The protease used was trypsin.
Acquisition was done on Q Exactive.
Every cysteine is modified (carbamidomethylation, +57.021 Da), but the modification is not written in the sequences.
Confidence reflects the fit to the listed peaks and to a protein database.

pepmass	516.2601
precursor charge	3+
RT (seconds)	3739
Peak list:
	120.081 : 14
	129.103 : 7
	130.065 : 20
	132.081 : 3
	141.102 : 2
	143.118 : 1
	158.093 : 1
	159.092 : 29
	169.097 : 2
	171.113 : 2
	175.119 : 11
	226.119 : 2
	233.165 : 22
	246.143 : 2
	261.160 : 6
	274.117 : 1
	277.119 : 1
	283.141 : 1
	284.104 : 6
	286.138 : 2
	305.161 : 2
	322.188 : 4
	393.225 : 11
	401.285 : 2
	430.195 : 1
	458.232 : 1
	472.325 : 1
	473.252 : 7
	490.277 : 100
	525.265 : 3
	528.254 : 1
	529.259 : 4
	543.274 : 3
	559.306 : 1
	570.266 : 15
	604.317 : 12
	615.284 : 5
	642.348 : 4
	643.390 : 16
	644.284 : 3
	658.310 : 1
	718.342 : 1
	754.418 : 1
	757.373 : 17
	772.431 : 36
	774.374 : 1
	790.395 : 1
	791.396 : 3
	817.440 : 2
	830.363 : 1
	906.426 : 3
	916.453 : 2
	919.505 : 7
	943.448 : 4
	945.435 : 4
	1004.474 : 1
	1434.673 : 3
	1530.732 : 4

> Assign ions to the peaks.
120.081  immonium F
141.102  PA-CO internal
143.118  a2
158.093  y1-NH3
159.092  immonium W
169.097  PA internal
171.113  b2
175.119  y1
283.141  NPA internal
286.138  b3
305.161  y2-NH3
322.188  y2
393.225  y3
430.195  GDKE internal
473.252  y4-NH3
490.277  y4
525.265  b5-H2O
529.259  b9²⁺
543.274  b5
604.317  y5
642.348  b6
757.373  b7
790.395  y6
943.448  b8

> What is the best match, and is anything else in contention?
IGDKEVDWNPAFR (almost certain)

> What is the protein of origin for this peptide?
Male fertility factor kl3 (kl-3, A8Y5B7), residues 3642 to 3654.

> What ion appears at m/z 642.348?
m/z 642.348 = b6; the first 6 residues (IGDKEV), charge 1+.